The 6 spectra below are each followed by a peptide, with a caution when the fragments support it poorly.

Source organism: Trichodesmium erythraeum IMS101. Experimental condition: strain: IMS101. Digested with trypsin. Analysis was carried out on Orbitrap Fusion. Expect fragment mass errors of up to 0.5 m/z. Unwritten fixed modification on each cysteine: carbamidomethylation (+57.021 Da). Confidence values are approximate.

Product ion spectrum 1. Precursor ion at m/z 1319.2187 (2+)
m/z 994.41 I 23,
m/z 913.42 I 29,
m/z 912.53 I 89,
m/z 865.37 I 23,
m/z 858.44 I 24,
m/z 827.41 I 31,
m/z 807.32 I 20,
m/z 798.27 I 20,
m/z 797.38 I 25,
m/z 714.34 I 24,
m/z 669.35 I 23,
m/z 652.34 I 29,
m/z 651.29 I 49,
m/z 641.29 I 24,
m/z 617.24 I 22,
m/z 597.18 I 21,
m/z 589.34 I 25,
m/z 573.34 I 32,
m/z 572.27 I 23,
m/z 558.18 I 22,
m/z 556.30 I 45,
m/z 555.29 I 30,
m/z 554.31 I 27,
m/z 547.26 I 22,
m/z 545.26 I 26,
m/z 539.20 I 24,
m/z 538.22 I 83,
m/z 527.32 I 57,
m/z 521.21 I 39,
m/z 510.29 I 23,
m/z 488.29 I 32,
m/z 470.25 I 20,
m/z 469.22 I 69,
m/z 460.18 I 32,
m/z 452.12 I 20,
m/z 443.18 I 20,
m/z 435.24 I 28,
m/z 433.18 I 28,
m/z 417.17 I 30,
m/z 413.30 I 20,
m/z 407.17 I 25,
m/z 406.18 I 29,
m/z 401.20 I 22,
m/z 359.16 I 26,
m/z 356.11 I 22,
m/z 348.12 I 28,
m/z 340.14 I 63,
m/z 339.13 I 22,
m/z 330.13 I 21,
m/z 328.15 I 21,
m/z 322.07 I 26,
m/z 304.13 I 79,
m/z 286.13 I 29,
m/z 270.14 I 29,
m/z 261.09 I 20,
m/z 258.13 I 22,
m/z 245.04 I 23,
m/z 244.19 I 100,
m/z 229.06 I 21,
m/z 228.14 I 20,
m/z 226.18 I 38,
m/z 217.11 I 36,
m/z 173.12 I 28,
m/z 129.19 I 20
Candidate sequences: unassigned

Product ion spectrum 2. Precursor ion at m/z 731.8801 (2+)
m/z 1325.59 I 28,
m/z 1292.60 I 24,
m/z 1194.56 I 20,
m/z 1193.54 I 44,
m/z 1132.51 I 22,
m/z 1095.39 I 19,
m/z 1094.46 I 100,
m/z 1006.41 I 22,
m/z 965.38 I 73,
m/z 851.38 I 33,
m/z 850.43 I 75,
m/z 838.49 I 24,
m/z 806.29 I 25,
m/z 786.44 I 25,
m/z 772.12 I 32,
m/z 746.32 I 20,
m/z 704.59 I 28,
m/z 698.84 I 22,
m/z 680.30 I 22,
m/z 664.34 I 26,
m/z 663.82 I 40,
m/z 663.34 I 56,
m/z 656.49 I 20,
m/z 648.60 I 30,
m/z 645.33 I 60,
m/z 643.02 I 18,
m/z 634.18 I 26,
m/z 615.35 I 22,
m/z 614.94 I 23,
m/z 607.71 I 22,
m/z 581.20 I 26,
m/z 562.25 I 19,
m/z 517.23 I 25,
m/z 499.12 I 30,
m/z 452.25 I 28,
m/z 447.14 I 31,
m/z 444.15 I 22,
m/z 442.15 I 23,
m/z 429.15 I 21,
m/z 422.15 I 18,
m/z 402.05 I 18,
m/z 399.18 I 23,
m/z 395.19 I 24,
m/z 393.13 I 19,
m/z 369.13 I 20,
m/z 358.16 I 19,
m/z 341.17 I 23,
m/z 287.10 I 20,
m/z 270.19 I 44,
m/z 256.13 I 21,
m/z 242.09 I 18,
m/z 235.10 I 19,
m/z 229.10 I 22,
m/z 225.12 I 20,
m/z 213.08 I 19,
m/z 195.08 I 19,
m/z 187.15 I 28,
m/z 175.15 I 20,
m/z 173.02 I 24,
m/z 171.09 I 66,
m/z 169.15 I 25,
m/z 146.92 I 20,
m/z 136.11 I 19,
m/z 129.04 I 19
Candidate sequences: {"VAVVEN[Deamidated]GIVENYR": "98%"}
Share of listed intensity explained: 37%
Annotation: 1094.46 [y9], 850.43 [y7], 965.38 [y8], 171.09 [b2], 1193.54 [y10], 270.19 [b3], 851.38 [y7 isotope], 452.25 [y3], 581.20 [y4], 1292.60 [y11], 341.17 [a4], 680.30 [y5], 1194.56 [y10 isotope], 175.15 [y1], 369.13 [b4], 1095.39 [y9 isotope], 136.11 [imm. Y], 242.09 [a3]

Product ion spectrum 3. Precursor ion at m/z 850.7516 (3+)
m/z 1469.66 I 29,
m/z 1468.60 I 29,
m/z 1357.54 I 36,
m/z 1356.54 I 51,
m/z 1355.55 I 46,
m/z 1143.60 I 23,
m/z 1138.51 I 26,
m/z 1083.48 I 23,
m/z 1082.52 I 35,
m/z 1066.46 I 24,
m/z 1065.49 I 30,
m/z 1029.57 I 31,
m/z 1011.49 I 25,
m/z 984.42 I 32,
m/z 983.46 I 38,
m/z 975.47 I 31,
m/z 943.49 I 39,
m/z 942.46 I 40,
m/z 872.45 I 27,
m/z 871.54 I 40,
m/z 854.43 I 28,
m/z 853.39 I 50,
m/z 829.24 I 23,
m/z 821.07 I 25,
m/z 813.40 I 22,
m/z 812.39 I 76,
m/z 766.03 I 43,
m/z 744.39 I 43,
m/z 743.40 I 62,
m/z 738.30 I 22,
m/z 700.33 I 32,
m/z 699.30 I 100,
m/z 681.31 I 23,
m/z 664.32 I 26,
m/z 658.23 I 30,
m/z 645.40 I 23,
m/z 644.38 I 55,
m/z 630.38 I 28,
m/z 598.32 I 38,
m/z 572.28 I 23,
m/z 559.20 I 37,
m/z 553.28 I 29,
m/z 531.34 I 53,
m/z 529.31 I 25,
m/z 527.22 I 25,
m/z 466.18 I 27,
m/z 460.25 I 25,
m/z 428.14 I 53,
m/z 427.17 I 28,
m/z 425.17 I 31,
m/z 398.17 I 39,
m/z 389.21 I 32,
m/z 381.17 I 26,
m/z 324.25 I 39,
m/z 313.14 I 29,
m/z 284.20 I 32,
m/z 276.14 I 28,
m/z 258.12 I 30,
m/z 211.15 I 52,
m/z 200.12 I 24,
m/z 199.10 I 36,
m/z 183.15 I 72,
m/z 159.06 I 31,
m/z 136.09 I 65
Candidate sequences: {"PIITPSQDMVLGCYYLTAENHK": "99%"}
Share of listed intensity explained: 43%
Annotation: 699.30 [y6], 812.39 [y7], 183.15 [a2], 136.09 [imm. Y], 211.15 [b2], 1355.55 [y11], 324.25 [b3], 398.17 [y3], 598.32 [y5 or b11++], 983.46 [b9], 1082.52 [b10], 284.20 [y2], 700.33 [y6 isotope], 425.17 [b4], 975.47 [y8], 1065.49 [b10-NH3], 1469.66 [y12 isotope], 1468.60 [y12], 1138.51 [y9], 381.17 [y3-NH3], 527.22 [y4], 1066.46 [b10-NH3 isotope], 681.31 [y6-H2O], 1083.48 [b10 isotope], 813.40 [y7 isotope]

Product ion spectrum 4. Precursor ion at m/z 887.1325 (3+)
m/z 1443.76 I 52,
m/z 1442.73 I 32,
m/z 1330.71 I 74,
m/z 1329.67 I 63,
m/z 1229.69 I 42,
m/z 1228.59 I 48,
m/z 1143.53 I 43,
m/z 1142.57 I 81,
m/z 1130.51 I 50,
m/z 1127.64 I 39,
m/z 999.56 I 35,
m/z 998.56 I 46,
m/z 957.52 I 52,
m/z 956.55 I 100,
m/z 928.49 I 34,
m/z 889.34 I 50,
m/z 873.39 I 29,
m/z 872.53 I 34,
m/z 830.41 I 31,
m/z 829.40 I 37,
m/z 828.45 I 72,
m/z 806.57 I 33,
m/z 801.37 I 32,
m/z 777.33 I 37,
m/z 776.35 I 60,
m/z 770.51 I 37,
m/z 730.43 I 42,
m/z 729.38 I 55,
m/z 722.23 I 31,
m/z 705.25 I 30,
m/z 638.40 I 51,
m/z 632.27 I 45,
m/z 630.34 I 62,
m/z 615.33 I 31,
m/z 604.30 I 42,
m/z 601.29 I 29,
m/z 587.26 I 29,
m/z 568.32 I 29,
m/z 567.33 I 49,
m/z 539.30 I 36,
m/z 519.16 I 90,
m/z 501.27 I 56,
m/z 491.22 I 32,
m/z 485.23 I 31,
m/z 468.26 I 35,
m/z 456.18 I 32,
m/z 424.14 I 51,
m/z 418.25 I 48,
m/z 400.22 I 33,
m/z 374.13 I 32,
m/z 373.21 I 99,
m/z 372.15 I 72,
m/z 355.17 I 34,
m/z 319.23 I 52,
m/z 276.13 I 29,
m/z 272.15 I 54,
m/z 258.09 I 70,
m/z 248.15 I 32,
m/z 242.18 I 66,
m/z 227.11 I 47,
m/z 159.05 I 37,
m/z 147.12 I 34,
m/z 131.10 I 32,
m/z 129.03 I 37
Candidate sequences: {"SALQN[Deamidated]AGSIAGM[Oxidation]VLTTEAVVVEKPEK": "85%"}
Share of listed intensity explained: 38%
Annotation: 373.21 [y3], 1330.71 [b14], 828.45 [y7], 1329.67 [y12], 630.34 [y5], 501.27 [y4], 729.38 [y6], 272.15 [b3], 1130.51 [y22++], 1228.59 [y11], 998.56 [y9], 1229.69 [y11 isotope], 1127.64 [y10], 129.03 [y1-H2O], 159.05 [b2], 829.40 [y7 isotope], 999.56 [y9 isotope], 147.12 [y1], 400.22 [b4], 1442.73 [y13], 374.13 [y3 isotope], 131.10 [a2], 722.23 [y13++], 276.13 [y2]

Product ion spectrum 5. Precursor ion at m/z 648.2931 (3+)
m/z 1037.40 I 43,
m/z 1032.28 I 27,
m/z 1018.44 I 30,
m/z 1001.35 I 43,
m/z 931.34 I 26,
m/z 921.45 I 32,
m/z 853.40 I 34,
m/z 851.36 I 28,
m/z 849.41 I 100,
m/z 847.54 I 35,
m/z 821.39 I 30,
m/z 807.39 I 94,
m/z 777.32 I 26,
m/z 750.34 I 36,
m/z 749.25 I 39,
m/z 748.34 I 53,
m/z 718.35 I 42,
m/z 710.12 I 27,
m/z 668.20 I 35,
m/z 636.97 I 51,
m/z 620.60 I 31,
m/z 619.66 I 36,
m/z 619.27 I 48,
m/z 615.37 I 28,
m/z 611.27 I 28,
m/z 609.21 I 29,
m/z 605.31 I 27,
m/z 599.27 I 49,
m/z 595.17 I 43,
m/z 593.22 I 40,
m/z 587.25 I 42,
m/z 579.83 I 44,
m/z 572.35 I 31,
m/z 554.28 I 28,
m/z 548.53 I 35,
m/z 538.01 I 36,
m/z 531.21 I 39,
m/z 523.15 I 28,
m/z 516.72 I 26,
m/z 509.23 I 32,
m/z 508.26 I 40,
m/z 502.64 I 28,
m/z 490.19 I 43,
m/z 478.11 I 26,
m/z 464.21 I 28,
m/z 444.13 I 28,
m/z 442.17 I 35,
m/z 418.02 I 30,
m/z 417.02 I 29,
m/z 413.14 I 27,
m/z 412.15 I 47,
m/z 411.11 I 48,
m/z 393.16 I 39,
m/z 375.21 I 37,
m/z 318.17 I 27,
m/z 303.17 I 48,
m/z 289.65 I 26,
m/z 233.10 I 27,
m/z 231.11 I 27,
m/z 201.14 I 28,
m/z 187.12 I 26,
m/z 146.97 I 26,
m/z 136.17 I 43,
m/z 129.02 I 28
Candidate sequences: {"HICPPLTSGMTEEDAER": "99%"}
Share of listed intensity explained: 27%
Peptide ends: one end was not made by the enzyme
Annotation: 849.41 [y7], 748.34 [y6], 303.17 [b5++], 411.11 [b3], 619.27 [y5], 490.19 [y4], 1037.40 [y9], 718.35 [b6 or y13++], 587.25 [b5-H2O], 508.26 [b4], 393.16 [b3-H2O], 375.21 [y3], 233.10 [b2-H2O], 605.31 [b5]

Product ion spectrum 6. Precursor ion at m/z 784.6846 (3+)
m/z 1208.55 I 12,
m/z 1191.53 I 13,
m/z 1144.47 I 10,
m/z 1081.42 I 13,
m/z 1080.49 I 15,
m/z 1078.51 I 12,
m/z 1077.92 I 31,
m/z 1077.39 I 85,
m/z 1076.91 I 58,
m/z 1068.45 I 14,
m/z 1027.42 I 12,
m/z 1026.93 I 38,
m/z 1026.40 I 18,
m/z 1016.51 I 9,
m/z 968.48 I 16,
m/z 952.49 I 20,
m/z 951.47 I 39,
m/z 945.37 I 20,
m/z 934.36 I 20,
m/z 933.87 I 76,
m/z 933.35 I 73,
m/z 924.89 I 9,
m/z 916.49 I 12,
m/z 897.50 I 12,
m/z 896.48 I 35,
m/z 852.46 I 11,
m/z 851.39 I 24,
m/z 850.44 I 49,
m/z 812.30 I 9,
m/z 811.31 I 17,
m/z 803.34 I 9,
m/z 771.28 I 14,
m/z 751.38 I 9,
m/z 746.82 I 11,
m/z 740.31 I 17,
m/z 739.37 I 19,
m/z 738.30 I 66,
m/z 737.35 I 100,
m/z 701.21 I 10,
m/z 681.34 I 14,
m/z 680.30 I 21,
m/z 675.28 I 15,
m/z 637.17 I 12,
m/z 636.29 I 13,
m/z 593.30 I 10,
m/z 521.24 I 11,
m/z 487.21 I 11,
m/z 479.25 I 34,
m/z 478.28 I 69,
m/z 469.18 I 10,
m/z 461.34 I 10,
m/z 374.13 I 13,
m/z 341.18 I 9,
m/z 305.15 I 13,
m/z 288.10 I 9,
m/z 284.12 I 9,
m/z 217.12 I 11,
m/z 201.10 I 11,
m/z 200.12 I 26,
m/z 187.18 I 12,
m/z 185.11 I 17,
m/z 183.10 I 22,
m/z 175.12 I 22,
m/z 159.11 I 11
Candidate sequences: {"AQTGEPFEFDQETLGSDGVFR with a sodium ion in place of a proton (+21.982 Da); the site is not settled": "90%"}
Annotation: 737.35 [y7], 1077.39 [y19++], 933.87 [y16++], 478.28 [y4], 850.44 [y8], 951.47 [y9], 1026.93 [y18++], 200.12 [b2], 851.39 [y8 isotope], 175.12 [y1], 183.10 [b2-NH3], 680.30 [y6], 952.49 [y9 isotope], 811.31 [y14++], 1080.49 [y10], 1191.53 [y11-NH3], 305.15 [y2-NH3], 1208.55 [y11], 746.82 [y13++], 487.21 [b5], 1144.47 [b10], 469.18 [b5-H2O], 701.21 [b12++], 593.30 [y5], 284.12 [b3-NH3]